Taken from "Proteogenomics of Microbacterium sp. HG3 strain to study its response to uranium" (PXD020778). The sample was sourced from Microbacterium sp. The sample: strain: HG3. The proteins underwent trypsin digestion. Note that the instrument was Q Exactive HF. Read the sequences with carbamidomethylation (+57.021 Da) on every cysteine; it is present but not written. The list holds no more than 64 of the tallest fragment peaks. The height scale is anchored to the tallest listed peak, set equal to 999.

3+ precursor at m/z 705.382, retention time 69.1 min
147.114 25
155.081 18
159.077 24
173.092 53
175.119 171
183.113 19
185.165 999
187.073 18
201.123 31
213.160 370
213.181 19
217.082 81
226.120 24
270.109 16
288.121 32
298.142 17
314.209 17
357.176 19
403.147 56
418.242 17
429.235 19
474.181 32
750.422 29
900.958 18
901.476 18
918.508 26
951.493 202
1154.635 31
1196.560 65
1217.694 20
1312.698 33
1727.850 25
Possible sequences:
1) IVTDADAVASPRPDASLFLR (prob. 0.90)
Monoisotopic mass: 2113.1168 Da | Intensity explained: 88% | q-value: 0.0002 | Neutral mass: 2113.124 Da | Stretches of unproven order: I1-V2, A5-D6, A7-R12, P13-L19
Matched peaks: a2 (185.165), b2 (213.160), y18^2 (951.493), y1 (175.119), internal TD (217.082), internal TDAD (403.147), y12-NH3 (1312.698), internal TDA (288.121), y10-NH3 (1154.635), internal VT (201.123), y14^2 (750.422), y8 (918.508), internal AS (159.077), internal ADAV (357.176), b4 (429.235), internal VT-H2O (183.113), internal DA (187.073), y8-NH3 (901.476), b3 (314.209), y3-NH3 (418.242), internal TDA-H2O (270.109)